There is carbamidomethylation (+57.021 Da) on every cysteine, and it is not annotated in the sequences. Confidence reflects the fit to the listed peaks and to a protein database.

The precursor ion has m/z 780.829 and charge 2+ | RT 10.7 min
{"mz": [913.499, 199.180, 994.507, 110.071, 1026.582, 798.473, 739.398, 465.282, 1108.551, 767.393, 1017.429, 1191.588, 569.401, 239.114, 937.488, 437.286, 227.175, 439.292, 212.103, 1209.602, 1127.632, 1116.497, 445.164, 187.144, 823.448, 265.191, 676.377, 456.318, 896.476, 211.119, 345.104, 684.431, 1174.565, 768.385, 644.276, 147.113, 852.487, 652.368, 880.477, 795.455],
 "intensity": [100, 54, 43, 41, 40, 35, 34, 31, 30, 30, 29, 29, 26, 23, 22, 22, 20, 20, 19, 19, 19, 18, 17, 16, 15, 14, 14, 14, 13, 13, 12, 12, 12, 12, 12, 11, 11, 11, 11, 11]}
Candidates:
* CFHVFCFECVR - about even
Fragment ions: 1017.429 (y(7)), 1116.497 (y(8) +V), 445.164 (b(3) +CFH), 110.071 (immonium H)

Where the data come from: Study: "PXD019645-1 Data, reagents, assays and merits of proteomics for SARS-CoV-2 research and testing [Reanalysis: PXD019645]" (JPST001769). Proteins were subjected to digestion with trypsin. Data acquired on Orbitrap Fusion Lumos.